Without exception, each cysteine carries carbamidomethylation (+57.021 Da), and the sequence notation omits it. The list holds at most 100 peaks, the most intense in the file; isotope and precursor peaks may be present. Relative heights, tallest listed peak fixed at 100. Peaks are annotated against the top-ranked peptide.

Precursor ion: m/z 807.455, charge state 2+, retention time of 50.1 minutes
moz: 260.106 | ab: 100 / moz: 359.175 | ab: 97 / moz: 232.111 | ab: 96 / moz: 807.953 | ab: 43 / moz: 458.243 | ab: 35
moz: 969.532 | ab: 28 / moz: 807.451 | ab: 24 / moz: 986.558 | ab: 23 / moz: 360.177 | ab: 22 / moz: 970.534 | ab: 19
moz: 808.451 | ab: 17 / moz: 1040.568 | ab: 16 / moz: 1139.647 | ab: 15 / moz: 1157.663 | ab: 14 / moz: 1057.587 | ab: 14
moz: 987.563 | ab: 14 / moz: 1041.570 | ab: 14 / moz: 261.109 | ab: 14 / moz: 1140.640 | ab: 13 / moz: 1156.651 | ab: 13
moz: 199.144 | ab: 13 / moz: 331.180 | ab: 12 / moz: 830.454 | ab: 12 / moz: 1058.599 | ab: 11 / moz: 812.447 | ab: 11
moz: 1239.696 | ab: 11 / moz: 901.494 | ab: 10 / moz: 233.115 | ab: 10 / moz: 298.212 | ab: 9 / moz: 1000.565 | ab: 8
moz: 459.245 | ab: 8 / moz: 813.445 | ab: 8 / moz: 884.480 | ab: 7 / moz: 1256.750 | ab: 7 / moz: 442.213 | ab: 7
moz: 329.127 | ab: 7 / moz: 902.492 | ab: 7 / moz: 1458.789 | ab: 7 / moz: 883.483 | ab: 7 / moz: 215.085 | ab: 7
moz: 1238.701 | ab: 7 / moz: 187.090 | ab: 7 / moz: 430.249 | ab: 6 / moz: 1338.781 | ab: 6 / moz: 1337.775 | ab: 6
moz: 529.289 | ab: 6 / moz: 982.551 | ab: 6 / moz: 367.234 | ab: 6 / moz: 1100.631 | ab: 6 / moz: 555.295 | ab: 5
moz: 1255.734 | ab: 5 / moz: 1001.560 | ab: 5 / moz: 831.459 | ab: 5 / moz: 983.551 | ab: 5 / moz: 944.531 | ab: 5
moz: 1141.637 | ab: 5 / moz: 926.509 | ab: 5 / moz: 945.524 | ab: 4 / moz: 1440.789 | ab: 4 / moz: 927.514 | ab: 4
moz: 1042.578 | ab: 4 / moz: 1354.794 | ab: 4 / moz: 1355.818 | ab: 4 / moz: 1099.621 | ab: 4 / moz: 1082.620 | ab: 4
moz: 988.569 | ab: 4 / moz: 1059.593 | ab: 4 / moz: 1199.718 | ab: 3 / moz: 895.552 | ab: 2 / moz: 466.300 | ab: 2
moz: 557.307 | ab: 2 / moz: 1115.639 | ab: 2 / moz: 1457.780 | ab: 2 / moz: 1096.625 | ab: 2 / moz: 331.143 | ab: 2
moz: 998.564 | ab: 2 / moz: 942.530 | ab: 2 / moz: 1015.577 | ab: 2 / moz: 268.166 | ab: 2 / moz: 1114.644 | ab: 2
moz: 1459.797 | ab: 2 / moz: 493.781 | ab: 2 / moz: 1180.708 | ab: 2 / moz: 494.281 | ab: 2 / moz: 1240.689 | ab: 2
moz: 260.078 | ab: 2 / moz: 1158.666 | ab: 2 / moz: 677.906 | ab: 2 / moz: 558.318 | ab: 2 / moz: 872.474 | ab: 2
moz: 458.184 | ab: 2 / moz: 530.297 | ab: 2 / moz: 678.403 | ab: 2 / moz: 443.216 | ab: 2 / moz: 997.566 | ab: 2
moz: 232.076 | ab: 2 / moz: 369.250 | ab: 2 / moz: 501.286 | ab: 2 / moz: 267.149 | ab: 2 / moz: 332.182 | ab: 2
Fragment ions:
986.558: y8+
493.781: y8++
1057.587: y9+
1156.651: y10+
1255.734: y11+
1354.794: y12+
677.906: y12++
260.106: b2+
359.175: b3+
458.243: b4+
557.307: b5+
872.474: y7-NH3+
969.532: y8-NH3+
1040.568: y9-NH3+
1139.647: y10-NH3+
1238.701: y11-NH3+
1337.775: y12-NH3+
232.111: a2+
331.180: a3+
430.249: a4+
807.451: precursor++
199.144: internal-VV
232.076: internal-AC
268.166: internal-VAP
298.212: internal-VVV
329.127: internal-PAC
367.234: internal-VVAP
369.250: internal-VVVA
442.213: internal-PACI
555.295: internal-PACII
233.115: a2+ isotope
261.109: b2+ isotope
332.182: a3+ isotope
360.177: b3+ isotope
443.216: internal-PACI isotope
459.245: b4+ isotope
494.281: y8++ isotope
678.403: y12++ isotope
807.953: precursor++ isotope
808.451: precursor++ 2nd isotope
970.534: y8-NH3+ isotope
987.563: y8+ isotope
988.569: y8+ 2nd isotope
1041.570: y9-NH3+ isotope
1042.578: y9-NH3+ 2nd isotope
1058.599: y9+ isotope
1059.593: y9+ 2nd isotope
1140.640: y10-NH3+ isotope
1141.637: y10-NH3+ 2nd isotope
1157.663: y10+ isotope
1158.666: y10+ 2nd isotope
1338.781: y12-NH3+ isotope
Best match: CVVVVAPACIITRR
Assignment confidence: 90%
Close rivals: none
Monoisotopic mass: 1612.8905 Da
Share of listed intensity explained: 78%
Source protein: I/6 autoantigen-like protein (LMXM_22_1460, E9AVX8)
Protein's organism: Leishmania mexicana
Residues whose order the peaks leave open: C1-V2, P7-R14

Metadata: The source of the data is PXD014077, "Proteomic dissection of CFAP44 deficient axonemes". Origin (species): Leishmania mexicana MHOM/GT/2001/U1103. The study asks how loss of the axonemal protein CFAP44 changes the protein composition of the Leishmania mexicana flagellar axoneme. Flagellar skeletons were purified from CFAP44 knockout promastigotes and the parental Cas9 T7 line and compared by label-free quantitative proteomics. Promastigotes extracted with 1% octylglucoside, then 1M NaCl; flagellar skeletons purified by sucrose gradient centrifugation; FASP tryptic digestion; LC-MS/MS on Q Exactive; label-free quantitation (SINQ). Conditions of this sample: strain: MHOM/GT/2001/U1103 Cas9 T7; material: flagellar skeletons (axonemes) of promastigotes; genotype: parental (Cas9 T7); extract: detergent- and salt-insoluble flagellar skeleton fraction. enzyme=trypsin. The fragmentation method was HCD, and the measurements were made on Q Exactive.